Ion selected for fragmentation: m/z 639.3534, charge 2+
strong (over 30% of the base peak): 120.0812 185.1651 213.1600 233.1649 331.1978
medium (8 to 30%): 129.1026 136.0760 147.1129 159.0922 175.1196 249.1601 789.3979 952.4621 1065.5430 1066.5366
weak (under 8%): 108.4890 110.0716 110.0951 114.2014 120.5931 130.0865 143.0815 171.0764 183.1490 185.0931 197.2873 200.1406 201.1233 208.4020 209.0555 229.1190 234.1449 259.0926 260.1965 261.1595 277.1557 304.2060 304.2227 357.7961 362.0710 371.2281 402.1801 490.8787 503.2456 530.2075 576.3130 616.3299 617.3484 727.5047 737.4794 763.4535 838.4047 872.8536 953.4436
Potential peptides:
* LVLYGDVEELK - 99%
Chemical formula: C59H96N12O19 | Bonds covered: 6 of 10 | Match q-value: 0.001 | Source protein: Cytoskeleton-associated protein 4 (CKAP4, Q07065) | Position in protein: 480-490 | Observed mass: 1276.692 Da
Labelled peaks: y1-H2O+ at 129.1026, y1-NH3+ at 130.0865, imm Y at 136.0760, y1+ at 147.1129, a2+ at 185.1651, int VE-CO at 201.1233, b2+ at 213.1600, int VE at 229.1190, int LY-CO at 249.1601, int EE at 259.0926, y2+ at 260.1965, int LY at 277.1557, y3-H2O+ at 371.2281, y5+ at 617.3484, y7+ at 789.3979, y8+ at 952.4621, y9+ at 1065.5430

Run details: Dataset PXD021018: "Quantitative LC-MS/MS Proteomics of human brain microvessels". Source organism: Homo sapiens. Label-free quantitative proteomics of microvessels isolated from human brain samples to measure drug-metabolizing enzymes, transporters and other proteins for use in physiologically based pharmacokinetic models. The samples are individual donor brains. Peptides were generated by digestion with trypsin. These are HCD spectra acquired on Q Exactive HF.